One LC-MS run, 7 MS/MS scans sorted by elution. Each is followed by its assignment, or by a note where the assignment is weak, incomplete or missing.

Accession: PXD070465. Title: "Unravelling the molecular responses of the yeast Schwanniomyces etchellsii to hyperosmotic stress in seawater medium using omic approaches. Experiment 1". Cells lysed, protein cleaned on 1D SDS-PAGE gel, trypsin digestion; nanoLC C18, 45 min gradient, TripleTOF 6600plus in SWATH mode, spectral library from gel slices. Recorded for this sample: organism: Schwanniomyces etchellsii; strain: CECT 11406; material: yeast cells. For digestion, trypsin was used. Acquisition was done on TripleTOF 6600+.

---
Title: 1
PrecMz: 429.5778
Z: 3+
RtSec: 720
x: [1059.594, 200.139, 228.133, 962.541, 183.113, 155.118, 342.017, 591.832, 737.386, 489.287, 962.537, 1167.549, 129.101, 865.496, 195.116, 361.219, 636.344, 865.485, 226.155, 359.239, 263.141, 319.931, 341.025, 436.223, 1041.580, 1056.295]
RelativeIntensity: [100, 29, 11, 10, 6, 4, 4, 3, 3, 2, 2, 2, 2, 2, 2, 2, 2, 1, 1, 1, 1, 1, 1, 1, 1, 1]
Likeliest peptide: NLPPKTFGASVR, probability 99%
Fragment annotation:
* 200.139 = a(2)
* 226.155 = int. PK
* 228.133 = b(2)
* 361.219 = y(3)
* 636.344 = y(6)
* 737.386 = y(7)
* 865.485 = y(8)
* 962.541 = y(9)
* 1041.580 = y(10)-H2O
* 1059.594 = y(10)

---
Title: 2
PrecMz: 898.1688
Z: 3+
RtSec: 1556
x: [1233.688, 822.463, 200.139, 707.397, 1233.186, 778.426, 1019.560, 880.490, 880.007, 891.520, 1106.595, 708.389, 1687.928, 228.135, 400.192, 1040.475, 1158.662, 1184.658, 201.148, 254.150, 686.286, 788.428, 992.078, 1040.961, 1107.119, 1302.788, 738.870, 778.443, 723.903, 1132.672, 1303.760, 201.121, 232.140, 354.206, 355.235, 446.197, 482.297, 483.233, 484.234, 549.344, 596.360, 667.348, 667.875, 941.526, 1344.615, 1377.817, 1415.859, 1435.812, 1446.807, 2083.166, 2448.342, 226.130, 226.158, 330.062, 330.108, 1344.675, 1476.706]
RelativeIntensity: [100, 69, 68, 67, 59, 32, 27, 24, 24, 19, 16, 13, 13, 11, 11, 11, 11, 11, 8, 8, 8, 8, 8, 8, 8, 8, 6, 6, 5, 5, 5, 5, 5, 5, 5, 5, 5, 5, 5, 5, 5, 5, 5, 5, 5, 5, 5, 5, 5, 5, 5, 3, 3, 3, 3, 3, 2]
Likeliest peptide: NIPGVETSDVKHLGLLQLAPGAHLGR, probability 90%
Fragment annotation:
* 200.139 = a(2)
* 228.135 = b(2)
* 232.140 = y(2)
* 254.150 = int. PGV
* 354.206 = y(7)²⁺
* 355.235 = int. LLQ
* 707.397 = y(7)
* 778.426 = y(8)
* 822.463 = y(24)³⁺
* 891.520 = y(9)
* 1019.560 = y(10)
* 1106.595 = y(21)²⁺
* 1132.672 = y(11)
* 1184.658 = y(23)²⁺
* 1233.186 = y(24)²⁺
* 1233.688 = y(24)²⁺ M+1
* 1302.788 = y(13)
* 1415.859 = y(14)
* 2083.166 = b(20)
* 2448.342 = y(24)-NH3

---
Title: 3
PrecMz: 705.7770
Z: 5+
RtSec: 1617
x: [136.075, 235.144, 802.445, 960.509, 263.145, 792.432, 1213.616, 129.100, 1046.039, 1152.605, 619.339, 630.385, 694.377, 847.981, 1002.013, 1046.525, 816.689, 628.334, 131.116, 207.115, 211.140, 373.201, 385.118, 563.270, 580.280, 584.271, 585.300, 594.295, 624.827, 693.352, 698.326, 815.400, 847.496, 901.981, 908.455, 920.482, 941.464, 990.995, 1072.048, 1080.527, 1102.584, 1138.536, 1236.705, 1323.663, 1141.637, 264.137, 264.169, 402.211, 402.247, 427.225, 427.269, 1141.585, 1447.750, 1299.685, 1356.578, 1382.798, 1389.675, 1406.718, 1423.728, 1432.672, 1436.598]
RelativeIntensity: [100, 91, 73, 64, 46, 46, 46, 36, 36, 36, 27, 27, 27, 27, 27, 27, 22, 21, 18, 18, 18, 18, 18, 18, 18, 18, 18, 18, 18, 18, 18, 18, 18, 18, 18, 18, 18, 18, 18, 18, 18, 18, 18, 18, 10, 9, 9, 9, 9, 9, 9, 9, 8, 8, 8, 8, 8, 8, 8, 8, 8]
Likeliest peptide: YVLEGHDKGVNYATFHPTLPLIVSAGDDRLVK, probability 60%
Fragment annotation:
* 136.075 = imm(Y)
* 235.144 = a(2)
* 630.385 = y(5)
* 802.445 = y(7)
* 847.496 = y(16)²⁺
* 960.509 = y(9)
* 1072.048 = b(19)²⁺
* 1080.527 = b(10)-H2O
* 1382.798 = y(13)

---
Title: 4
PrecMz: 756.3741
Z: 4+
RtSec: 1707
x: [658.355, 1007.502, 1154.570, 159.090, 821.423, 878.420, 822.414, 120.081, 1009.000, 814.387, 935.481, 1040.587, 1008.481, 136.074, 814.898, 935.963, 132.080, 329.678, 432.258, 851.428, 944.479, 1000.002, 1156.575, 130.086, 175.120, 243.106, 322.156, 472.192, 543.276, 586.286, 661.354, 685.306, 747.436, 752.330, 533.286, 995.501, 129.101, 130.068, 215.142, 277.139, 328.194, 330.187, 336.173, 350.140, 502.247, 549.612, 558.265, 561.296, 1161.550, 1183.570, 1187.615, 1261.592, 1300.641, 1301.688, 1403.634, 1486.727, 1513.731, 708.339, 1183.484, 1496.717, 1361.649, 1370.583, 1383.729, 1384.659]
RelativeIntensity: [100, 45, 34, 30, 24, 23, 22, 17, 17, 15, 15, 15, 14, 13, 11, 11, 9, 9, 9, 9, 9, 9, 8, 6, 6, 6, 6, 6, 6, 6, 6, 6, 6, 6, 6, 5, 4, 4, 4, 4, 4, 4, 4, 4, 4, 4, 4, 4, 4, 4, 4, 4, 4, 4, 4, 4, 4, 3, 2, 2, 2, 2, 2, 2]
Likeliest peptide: EKDHNKVIGYDDVNQLFWYPEGISR, probability 90%
Fragment annotation:
* 120.081 = imm(F)
* 136.074 = imm(Y)
* 159.090 = imm(W)
* 175.120 = y(1)
* 329.678 = y(6)²⁺
* 432.258 = y(4)
* 561.296 = y(5)
* 658.355 = y(6)
* 814.387 = b(14)²⁺
* 821.423 = y(7)
* 851.428 = b(7)
* 878.420 = b(15)²⁺
* 1007.502 = y(8)
* 1008.481 = b(17)²⁺
* 1154.570 = y(9)
* 1496.717 = b(13)-NH3
* 1513.731 = b(13)

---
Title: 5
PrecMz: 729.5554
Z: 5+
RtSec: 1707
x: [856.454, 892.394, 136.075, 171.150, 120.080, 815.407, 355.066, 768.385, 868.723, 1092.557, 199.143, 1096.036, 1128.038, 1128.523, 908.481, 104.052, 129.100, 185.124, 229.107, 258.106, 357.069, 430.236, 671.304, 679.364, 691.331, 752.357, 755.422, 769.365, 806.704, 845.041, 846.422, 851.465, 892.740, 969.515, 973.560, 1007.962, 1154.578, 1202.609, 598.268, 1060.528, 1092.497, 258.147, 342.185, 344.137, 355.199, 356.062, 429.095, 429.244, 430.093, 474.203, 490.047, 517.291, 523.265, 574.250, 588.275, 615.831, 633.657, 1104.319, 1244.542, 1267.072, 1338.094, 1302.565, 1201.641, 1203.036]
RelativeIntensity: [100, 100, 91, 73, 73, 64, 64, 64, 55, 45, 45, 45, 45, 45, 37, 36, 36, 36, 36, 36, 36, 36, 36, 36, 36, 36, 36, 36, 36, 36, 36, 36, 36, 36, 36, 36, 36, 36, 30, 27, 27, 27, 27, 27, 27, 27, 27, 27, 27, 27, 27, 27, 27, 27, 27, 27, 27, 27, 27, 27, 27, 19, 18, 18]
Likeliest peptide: VVAINDPFIAADYASYM(+15.99)FKYDSTHGQYKGEVK, probability 90%
Fragment annotation:
* 104.052 = imm(M)
* 120.080 = imm(F)
* 136.075 = imm(Y)
* 171.150 = a(2)
* 199.143 = b(2)
* 258.106 = int. AAD
* 429.244 = int. PFIA
* 523.265 = y(9)²⁺
* 752.357 = y(19)³⁺
* 806.704 = y(20)³⁺
* 845.041 = y(21)³⁺
* 851.465 = y(7)
* 856.454 = b(8)
* 868.723 = y(22)³⁺
* 892.394 = y(23)³⁺
* 908.481 = y(8)
* 1092.497 = y(18)²⁺
* 1128.038 = y(19)²⁺
* 1267.072 = y(21)²⁺
* 1302.565 = y(22)²⁺
* 1338.094 = y(23)²⁺

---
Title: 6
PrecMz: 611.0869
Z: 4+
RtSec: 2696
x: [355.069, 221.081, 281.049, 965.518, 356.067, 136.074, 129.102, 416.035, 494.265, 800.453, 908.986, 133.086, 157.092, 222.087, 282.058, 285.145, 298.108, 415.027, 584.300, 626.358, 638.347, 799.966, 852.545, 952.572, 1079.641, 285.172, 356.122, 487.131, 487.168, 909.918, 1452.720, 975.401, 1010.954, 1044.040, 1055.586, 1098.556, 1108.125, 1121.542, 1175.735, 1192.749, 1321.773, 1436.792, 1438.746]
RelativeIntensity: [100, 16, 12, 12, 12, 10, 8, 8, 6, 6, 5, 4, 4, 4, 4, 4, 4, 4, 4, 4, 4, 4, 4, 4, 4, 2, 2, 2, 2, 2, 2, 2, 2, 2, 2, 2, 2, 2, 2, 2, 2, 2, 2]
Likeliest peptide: GVAGAGVISMYDQLQVILFGKKF, probability 90%
Fragment annotation:
* 129.102 = a(2)
* 136.074 = imm(Y)
* 494.265 = b(7)-H2O
* 626.358 = y(5)
* 799.966 = y(13)²⁺
* 852.545 = y(7)
* 908.986 = y(15)²⁺
* 965.518 = y(16)²⁺
* 1079.641 = y(9)
* 1121.542 = b(12)
* 1175.735 = y(10)-NH3
* 1192.749 = y(10)

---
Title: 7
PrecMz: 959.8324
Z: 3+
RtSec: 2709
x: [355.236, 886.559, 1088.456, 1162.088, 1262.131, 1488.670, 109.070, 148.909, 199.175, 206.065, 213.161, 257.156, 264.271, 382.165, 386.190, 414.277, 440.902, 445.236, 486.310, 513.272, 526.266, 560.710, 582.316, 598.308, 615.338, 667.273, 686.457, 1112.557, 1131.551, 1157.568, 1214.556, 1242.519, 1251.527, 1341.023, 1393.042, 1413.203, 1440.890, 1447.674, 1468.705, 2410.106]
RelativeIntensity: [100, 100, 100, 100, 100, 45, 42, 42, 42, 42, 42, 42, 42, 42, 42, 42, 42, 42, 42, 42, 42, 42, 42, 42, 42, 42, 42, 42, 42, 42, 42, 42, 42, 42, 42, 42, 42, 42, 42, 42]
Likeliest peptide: AGILLSPTFVKLISWYDNEFGYSTR, probability 90%
Fragment annotation:
* 355.236 = b(4)
* 526.266 = y(4)
* 1088.456 = y(9)
* 1162.088 = y(19)²⁺
* 1251.527 = y(10)
* 1262.131 = y(21)²⁺
* 1440.890 = b(14)